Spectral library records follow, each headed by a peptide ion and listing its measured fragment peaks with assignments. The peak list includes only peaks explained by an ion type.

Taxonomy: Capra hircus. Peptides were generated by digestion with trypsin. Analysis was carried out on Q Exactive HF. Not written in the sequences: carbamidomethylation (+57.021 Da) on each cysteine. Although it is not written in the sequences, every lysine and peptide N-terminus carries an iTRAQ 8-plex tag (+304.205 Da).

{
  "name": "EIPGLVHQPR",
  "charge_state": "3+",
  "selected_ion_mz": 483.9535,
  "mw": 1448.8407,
  "ions": [[110.07, 41, "immonium H"], [112.09, 5, "immonium R-NH3"], [127.09, 9, "internal PG-CO"], [155.08, 22, "internal PG"], [175.12, 28, "y1"], [237.14, 7, "internal VH"], [255.15, 6, "y2-NH3"], [266.13, 17, "internal HQ"], [268.17, 7, "internal IPG"], [269.15, 14, "y4^2"], [272.17, 22, "y2"], [365.19, 8, "internal VHQ"], [383.21, 5, "y3-NH3"], [400.23, 13, "y3"], [406.26, 7, "a1"], [434.25, 100, "b1"], [519.34, 9, "a2"], [537.29, 43, "y4"], [547.34, 30, "b2"], [636.36, 19, "y5"], [701.41, 14, "b4"], [749.45, 7, "y6"], [806.47, 18, "y7"], [903.52, 18, "y8"]]
}
Conf.: firm

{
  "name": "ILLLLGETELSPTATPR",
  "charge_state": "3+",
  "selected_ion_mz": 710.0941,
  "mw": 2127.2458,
  "ions": [[102.06, 18, "immonium E"], [171.11, 9, "internal LG"], [187.07, 10, "internal GE"], [203.10, 9, "internal ET-CO"], [231.10, 18, "internal ET"], [254.16, 8, "y2-H2O"], [255.14, 17, "y2-NH3"], [272.17, 14, "y2"], [321.69, 12, "y6^2"], [390.30, 10, "a1"], [418.29, 47, "b1"], [444.26, 8, "y4"], [531.38, 66, "b2"], [545.31, 14, "y5"], [616.48, 8, "a3"], [642.36, 52, "y6"], [644.46, 100, "b3"], [729.39, 48, "y7"], [757.54, 59, "b4"], [842.47, 32, "y8"], [870.63, 21, "b5"], [971.52, 9, "y9"], [1258.64, 12, "y12"]]
}
Conf.: good